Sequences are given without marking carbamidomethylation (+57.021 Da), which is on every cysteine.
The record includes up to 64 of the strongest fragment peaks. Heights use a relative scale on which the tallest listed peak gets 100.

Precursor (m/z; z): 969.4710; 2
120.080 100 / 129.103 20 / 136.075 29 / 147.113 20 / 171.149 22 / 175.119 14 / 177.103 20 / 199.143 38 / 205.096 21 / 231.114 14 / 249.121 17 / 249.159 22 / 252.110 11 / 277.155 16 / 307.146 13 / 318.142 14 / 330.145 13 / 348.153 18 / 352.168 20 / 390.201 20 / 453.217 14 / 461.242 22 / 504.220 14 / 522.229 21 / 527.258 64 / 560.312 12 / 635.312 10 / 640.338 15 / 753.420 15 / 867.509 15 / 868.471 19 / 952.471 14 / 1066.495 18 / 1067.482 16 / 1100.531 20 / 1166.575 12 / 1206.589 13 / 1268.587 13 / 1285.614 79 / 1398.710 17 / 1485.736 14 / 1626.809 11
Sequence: GFFTSIGQMTDLIHNEK (0.99)
Modifications: none
Molecular formula: C86H132N22O27S
Error: -4.0 ppm
Explained intensity: 58%
Bonds covered: 11 of 16
Protein match: Prolyl 4-hydroxylase subunit alpha-1 (P4ha1, P54001)
Taxon: Rattus norvegicus
Observed mass: 1936.927 Da
Termini: one end was not made by the enzyme
Peak identities:
120.080 100 [Imm-F] / 129.103 20 [y1-H2O] / 136.075 29 [?] / 147.113 20 [y1] / 171.149 22 [?] / 175.119 14 [?] / 177.103 20 [a2] / 199.143 38 [?] / 205.096 21 [b2] / 231.114 14 [?] / 249.121 17 [?] / 249.159 22 [?] / 252.110 11 [int. HN] / 277.155 16 [?] / 307.146 13 [?] / 318.142 14 [?] / 330.145 13 [?] / 348.153 18 [?] / 352.168 20 [b3] / 390.201 20 [y3] / 453.217 14 [b4] / 461.242 22 [?] / 504.220 14 [?] / 522.229 21 [b5-H2O] / 527.258 64 [y4] / 560.312 12 [?] / 635.312 10 [b6-H2O] / 640.338 15 [y5] / 753.420 15 [y6] / 867.509 15 [?] / 868.471 19 [?] / 952.471 14 [y8-NH3] / 1066.495 18 [?] / 1067.482 16 [?] / 1100.531 20 [y9] / 1166.575 12 [?] / 1206.589 13 [?] / 1268.587 13 [y11-NH3] / 1285.614 79 [y11] / 1398.710 17 [y12] / 1485.736 14 [y13] / 1626.809 11 [?]

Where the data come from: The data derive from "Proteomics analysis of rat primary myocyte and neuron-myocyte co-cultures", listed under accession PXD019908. The origin of the sample is Rattus norvegicus. Sample details: material: neonatal cardiomyocyte and sympathetic neuron co-culture cells; treatment: co-culture with sympathetic stellate neurons. Digestion: trypsin. Acquisition was done on Q Exactive.